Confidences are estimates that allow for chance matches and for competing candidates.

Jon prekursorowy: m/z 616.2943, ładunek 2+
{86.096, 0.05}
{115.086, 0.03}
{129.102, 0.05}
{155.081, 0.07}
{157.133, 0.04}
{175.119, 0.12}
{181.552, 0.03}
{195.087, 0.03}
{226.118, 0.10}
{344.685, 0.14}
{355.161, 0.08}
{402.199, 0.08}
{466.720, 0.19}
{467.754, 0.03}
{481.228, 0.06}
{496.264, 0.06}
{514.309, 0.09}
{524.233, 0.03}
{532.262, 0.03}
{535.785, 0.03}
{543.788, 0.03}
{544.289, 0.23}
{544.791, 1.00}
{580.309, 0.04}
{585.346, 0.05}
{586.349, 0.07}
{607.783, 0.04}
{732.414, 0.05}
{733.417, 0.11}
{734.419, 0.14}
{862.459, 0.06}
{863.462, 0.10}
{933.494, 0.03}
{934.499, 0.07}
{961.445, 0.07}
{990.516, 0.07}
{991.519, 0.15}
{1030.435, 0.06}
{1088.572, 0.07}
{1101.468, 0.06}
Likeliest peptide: IADEDRGNWR (99%)
Mods: none
Theoretical neutral mass: 1230.5741 Da
Precursor mass error: -0.1 ppm
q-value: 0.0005
Protein's organism: Homo sapiens
Neutral mass: 1230.574 Da
Residues the ladder does not order: I1-A2, G7-W9
Peaks accounted for: imm. L/I = 86.096, a2 = 157.133, y1 = 175.119, y5(2+) = 344.685, y6(2+) = 402.199, y7(2+) = 466.720, y8(2+) = 524.233, y4 = 532.262, precursor-17(2+) = 607.783, y8-17 = 1030.435, y9-17 = 1101.468

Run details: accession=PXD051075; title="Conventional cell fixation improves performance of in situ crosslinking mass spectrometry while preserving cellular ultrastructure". Organisms in this study: Escherichia coli and Homo sapiens. Cleaved with trypsin. Run on Orbitrap Eclipse, fragmented with HCD.